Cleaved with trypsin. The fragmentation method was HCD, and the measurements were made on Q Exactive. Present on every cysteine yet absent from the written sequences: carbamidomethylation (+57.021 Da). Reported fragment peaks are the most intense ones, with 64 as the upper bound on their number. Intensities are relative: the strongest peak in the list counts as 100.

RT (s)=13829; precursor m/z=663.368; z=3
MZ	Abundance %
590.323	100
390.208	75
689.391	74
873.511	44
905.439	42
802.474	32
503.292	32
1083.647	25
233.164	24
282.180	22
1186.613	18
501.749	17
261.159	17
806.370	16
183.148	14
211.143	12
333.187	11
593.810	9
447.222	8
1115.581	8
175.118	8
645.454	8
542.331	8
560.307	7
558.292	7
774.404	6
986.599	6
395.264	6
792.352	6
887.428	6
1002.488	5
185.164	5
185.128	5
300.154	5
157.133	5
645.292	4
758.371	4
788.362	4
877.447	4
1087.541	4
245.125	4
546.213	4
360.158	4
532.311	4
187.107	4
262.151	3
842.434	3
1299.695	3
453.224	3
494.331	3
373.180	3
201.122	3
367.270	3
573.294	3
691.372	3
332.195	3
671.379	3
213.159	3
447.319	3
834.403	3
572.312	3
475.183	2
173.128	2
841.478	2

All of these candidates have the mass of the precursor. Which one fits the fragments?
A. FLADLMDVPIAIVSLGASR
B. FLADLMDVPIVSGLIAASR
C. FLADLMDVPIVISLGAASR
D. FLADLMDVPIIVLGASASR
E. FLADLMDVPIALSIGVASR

Result: A, FLADLMDVPIAIVSLGASR. b and y ions matched to peaks: 22 for A, 15 for B, 15 for C, 15 for D and 19 for E.

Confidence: confident
Peaks accounted for:
ion	m/z
y1	175.118
y2	262.151
y3	333.187
y4	390.208
y5	503.292
y6	590.323
y7	689.391
y8	802.474
y9	873.511
y10	986.599
y11	1083.647
y11^2	542.331
b2	261.159
b3	332.195
b4	447.222
b5	560.307
b7	806.370
b8	905.439
b9	1002.488
b10	1115.581
b11	1186.613
b12	1299.695
y2-NH3	245.125
y4-NH3	373.180
y6-H2O	572.312
y6-NH3	573.294
y7-H2O	671.379
b7-H2O	788.362
b8-H2O	887.428
a2	233.164
a5	532.311
a8	877.447
internal LA-CO	157.133
internal SL-CO	173.128
internal PI-CO	183.148
internal LA	185.128
internal IV-CO	185.164
internal VS	187.107
internal SL	201.122
internal PI	211.143
internal IV	213.159
internal PIA	282.180
internal LAD	300.154
internal DLM	360.158
internal PIAI	395.264
internal DLMD	475.183
internal PIAIV	494.331